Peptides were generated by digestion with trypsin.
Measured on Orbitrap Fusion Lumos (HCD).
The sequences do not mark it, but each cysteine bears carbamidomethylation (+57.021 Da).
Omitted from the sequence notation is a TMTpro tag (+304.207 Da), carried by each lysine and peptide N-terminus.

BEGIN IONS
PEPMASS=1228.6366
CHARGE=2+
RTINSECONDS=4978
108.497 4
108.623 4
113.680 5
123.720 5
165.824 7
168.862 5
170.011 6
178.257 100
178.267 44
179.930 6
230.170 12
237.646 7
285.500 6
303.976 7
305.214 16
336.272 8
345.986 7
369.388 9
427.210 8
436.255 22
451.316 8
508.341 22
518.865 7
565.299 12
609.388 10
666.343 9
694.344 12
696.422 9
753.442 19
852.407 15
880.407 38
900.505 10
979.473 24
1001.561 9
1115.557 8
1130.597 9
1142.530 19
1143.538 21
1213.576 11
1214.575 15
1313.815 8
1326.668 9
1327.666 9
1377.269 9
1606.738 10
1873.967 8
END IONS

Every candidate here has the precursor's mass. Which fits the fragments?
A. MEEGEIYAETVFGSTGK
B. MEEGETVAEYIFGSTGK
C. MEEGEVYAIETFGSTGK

Answer: C

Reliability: 0.99
What each peak is: 305.214 (tag ion); 436.255 (b1); 451.316 (y1); 508.341 (y2); 565.299 (b2); 609.388 (y3); 666.343 (a3); 694.344 (b3); 696.422 (y4); 753.442 (y5); 852.407 (a5); 880.407 (b5); 900.505 (y6); 979.473 (b6); 1001.561 (y7); 1130.597 (y8); 1142.530 (b7); 1143.538 (b7 13C); 1213.576 (b8); 1214.575 (b8 13C); 1326.668 (b9); 1327.666 (b9 13C); 1873.967 (y15-18)